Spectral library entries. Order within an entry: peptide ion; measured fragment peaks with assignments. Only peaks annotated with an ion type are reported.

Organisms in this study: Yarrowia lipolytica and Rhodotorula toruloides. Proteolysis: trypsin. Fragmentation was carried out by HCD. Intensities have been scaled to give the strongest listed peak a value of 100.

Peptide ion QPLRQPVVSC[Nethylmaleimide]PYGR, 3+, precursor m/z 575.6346
569.631(100) "precursor-H2O+++",
807.345(23) "y6+",
906.414(21) "y7+",
606.336(19) "b5-NH3+",
492.256(15) "y4+",
802.456(10) "b7-NH3+",
401.239(5) "b7-H2O++",
750.393(5) "y12++",
720.312(5) "y5+",
352.198(4) "b6-NH3++",
901.524(4) "b8-NH3+",
478.277(3) "b4-NH3+",
401.732(3) "b7-NH3++",
798.918(2) "y13++",
495.303(2) "b4+",
246.631(2) "y4++",
450.774(2) "b8-H2O++",
288.100(2) "int. SC[Nethylmaleimide]-CO",
351.705(2) "b6-H2O++",
608.318(2) "b10-H2O++",
208.107(1) "b2-H2O+",
303.178(1) "b5-H2O++",
303.671(1) "b5-NH3++",
988.563(1) "b9-NH3+",
175.118(1) "y1+",
316.096(1) "int. SC[Nethylmaleimide]",
1102.537(1) "y9+",
693.847(1) "y11++",
1005.480(1) "y8+",
494.289(1) "b9-H2O++",
360.660(1) "y5++"
Chance of being right: 0.99

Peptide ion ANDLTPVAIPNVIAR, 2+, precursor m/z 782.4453
1049.645(100) "y10+",
669.404(16) "y6+",
1150.695(15) "y11+",
301.113(12) "b3+",
853.525(10) "y8+",
515.245(9) "b5+",
497.233(6) "b5-H2O+",
525.325(5) "y10++",
414.197(4) "b4+",
773.439(4) "precursor-H2O++",
268.164(3) "int. PVA",
498.220(3) "b5-NH3+",
952.588(3) "y9+",
575.851(2) "y11++",
386.204(2) "a4+",
487.251(2) "a5+",
330.164(2) "int. DLT",
197.128(2) "int. PV",
215.138(2) "int. LT",
343.160(2) "int. NDL",
186.087(2) "b2+",
381.251(2) "int. PVAI",
312.155(1) "int. DLT-H2O",
284.088(1) "b3-NH3+",
229.117(1) "int. DL",
230.076(1) "int. ND",
187.142(1) "int. LT-CO"
Chance of being right: 0.99

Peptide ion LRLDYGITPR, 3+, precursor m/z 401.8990
718.388(100) "b6+",
373.219(83) "y3+",
498.303(75) "b4+",
136.075(50) "imm Y",
175.118(45) "y1+",
272.171(44) "y2+",
543.325(35) "y5+",
486.304(28) "y4+",
661.366(17) "b5+",
253.165(13) "b2-NH3+",
803.476(11) "a7+",
690.395(10) "a6+",
255.145(10) "y2-NH3+",
831.471(8) "b7+",
270.193(6) "b2+",
700.378(6) "b6-H2O+",
263.161(6) "y5-H2O++",
525.315(5) "y5-H2O+",
385.219(5) "int. RLD",
383.276(4) "b3+",
158.092(4) "y1-NH3+",
187.114(4) "y3++",
468.293(3) "y4-H2O+",
355.208(3) "y3-H2O+",
366.251(3) "b3-NH3+",
312.170(3) "y8+++",
215.138(3) "int. IT",
136.588(3) "y2++",
356.193(2) "y3-NH3+",
249.656(2) "b4++"
Chance of being right: 0.99

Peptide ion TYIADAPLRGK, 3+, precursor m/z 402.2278
237.122(100) "a2+",
570.371(50) "y5+",
756.433(43) "y7+",
827.470(36) "y8+",
641.408(31) "y6+",
136.074(22) "imm Y",
285.688(21) "y5++",
414.239(19) "y8++",
265.117(18) "b2+",
470.782(17) "y9++",
157.132(15) "int. IA-CO",
249.158(14) "int. YI-CO",
321.207(12) "y6++",
300.154(10) "int. IAD",
185.128(10) "int. IA",
187.070(9) "int. AD",
378.721(7) "y7++",
473.319(6) "y4+",
129.101(6) "y1-H2O+",
159.076(6) "int. AD-CO",
360.235(4) "y3+",
739.406(4) "y7-NH3+",
258.108(4) "int. ADA",
461.774(3) "y9-H2O++",
277.153(3) "int. YI"
Chance of being right: 0.99